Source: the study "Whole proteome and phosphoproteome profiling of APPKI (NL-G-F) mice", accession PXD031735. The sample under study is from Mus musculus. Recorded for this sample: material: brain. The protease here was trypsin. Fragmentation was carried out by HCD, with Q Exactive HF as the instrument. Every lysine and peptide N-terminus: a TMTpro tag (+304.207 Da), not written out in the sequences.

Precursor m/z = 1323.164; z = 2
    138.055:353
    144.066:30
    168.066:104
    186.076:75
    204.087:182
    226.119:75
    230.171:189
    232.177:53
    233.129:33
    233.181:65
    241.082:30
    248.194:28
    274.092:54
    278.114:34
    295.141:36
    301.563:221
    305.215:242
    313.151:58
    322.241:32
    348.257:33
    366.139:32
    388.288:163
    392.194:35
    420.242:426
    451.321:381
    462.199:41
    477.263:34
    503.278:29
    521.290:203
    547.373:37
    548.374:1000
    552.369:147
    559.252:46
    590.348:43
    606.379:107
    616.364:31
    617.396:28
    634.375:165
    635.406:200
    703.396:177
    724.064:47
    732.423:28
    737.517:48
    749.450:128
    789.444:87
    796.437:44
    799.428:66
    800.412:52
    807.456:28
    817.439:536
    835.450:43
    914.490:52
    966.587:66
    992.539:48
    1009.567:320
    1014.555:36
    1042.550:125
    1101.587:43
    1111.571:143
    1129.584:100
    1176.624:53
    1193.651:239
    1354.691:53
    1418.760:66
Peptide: DTLSNPQS(ph)PQPSPYNSPK (confident, 98%)
PTMs: phosphorylation on S8; Monoisotopic mass: 2644.3031 Da; Protein match: E3 ubiquitin-protein ligase NEDD4-like (Nedd4l, Q8CFI0); Protein positions: 501-518; Protein's organism: Mus musculus; Order not shown by the fragments: S4-N5, P6-S8, P9-Q10, P11-S12, P13-Y14
What each peak is:
mz,ion
451.321,y1
548.374,y2
635.406,y3
749.450,y4
1009.567,y6
1193.651,y8
1418.760,y10
420.242,b1
521.290,b2
634.375,b3
835.450,b5
617.396,y3-H2O
732.423,y4-NH3
992.539,y6-NH3
1176.624,y8-NH3
503.278,b2-H2O
616.364,b3-H2O
703.396,b4-H2O
817.439,b5-H2O
914.490,b6-H2O
1042.550,b7-H2O
1129.584,b8-H3PO4
1354.691,b10-H3PO4
606.379,a3
807.456,a5
226.119,internal-PQ
278.114,internal-YN
295.141,internal-QPS-H2O
313.151,internal-QPS
462.199,internal-SPYN
559.252,internal-PSPYN
305.215,whole tag